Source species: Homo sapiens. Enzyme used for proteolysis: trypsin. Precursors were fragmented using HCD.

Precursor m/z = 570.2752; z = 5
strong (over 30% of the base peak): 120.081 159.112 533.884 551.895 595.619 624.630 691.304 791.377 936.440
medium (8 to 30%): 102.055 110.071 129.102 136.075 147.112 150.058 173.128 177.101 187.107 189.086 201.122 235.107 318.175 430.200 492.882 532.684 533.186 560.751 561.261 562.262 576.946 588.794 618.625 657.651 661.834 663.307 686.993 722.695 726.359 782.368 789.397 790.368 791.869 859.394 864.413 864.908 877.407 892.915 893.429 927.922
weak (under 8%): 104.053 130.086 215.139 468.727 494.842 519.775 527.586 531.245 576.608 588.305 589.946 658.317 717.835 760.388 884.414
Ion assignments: 147.11 = y1 +K; 318.18 = y3 +NG; 519.78 = y9 2+; 588.31 = y10 2+ +H; 661.83 = y11 2+ +F; 726.36 = y12 2+ +E; 527.59 = y13 3+ +E; 864.41 = y14 2+ +F; 576.61 = y14 3+; 892.92 = y15 2+ +G; 595.62 = y15 3+; 936.44 = y16 2+ +S; 624.63 = y16 3+; 657.65 = y17 3+ +V; 562.26 = b4; 691.30 = b5 +E; 790.37 = b6 +V; 877.41 = b7 +S; 129.10 = y1-H2O; 130.09 = y1-NH3; 187.11 = y2-NH3; 717.84 = y12-NH3 2+; 782.37 = y13-NH3 2+; 884.41 = y15-NH3 2+; 927.92 = y16-NH3 2+; 859.39 = b7-H2O; 430.20 = b7-H2O 2+; 663.31 = a5; 102.06 = immonium E; 110.07 = immonium H; 120.08 = immonium F; 136.08 = immonium Y; 864.91 = y14 2+ M+1
Sequence: [Acetyl]-ARYEEVSVSGFEEFHRAVEQHNGK, probability 99%
Modified residues: acetylation on the N-terminus | Elemental formula: C124H183N37O41 | Error: +0.8 ppm | Protein match: Thioredoxin domain-containing protein 17 (TXNDC17, Q9BRA2) | Taxon: Homo sapiens | Neutral mass: 2846.340 Da | Order not fixed by the main ion series: A1-E4, R16-H21, N22-G23